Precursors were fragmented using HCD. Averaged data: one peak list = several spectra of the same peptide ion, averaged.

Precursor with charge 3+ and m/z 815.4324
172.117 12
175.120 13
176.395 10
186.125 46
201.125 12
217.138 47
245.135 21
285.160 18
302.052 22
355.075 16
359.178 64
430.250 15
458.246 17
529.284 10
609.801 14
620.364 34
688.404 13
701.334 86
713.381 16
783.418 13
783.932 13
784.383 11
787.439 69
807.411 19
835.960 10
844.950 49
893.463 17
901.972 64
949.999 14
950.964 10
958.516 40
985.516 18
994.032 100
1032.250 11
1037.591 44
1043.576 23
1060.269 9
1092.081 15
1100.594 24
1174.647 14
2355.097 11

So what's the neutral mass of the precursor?
With 1.00728 as the proton mass, (m/z − 1.00728) × 3 = 2443.275 Da.

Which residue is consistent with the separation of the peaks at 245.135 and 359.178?
The spacing comes out at 114.043. That corresponds to asparagine (N), residue mass 114.043.

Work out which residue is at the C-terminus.
R, that is, arginine.

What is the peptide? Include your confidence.
* MINVALNN[Deamidated]GTLQHPVKGVHTGSR, very high, 98%

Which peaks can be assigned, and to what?
175.120 is y1, 713.381 is y7, 1037.591 is y10, 1174.647 is y11, 787.439 is y15 2+, 844.950 is y16 2+, 901.972 is y17 2+, 958.516 is y18 2+, 994.032 is y19 2+, 1043.576 is y20 2+, 1100.594 is y21 2+, 245.135 is b2, 359.178 is b3, 458.246 is b4, 529.284 is b5, 1092.081 is b21 2+, 893.463 is y17-NH3 2+, 949.999 is y18-NH3 2+, 985.516 is y19-NH3 2+, 217.138 is a2, 430.250 is a4, 186.125 is KG internal, 285.160 is NVA internal